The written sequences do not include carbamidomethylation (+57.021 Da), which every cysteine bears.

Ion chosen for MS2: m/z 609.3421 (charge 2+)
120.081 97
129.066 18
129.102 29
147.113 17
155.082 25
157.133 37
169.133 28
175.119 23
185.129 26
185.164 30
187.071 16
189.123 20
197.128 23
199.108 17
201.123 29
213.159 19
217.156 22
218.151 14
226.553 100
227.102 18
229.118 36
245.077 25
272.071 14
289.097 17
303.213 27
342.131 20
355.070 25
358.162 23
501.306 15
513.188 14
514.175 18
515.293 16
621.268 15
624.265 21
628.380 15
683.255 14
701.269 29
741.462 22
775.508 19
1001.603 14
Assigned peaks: 147.113 = y1 +K | 775.508 = y7 | 1001.603 = y9 +PE | 501.306 = y9(2+) | 129.102 = y1-18 | 120.081 = imm. F
Candidate: TDPEFVVGLLK (prob. 90%)
Molecular formula: C57H92N12O17
Monoisotopic mass: 1216.6703 Da
Share of listed intensity explained: 19%
Cleavages seen: 3 of 10
Source protein: Transcription termination/antitermination protein NusA (nusA, A0ABX5QPX6)
Measured neutral mass: 1216.670 Da

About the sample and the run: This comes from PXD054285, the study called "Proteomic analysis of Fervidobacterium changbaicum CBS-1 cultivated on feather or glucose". Sampled organism(s): Fervidobacterium changbaicum. Sample details: strain: CBS-1; genome: CP026721. Proteins were digested with trypsin. The peptides were measured on Orbitrap Exploris 480.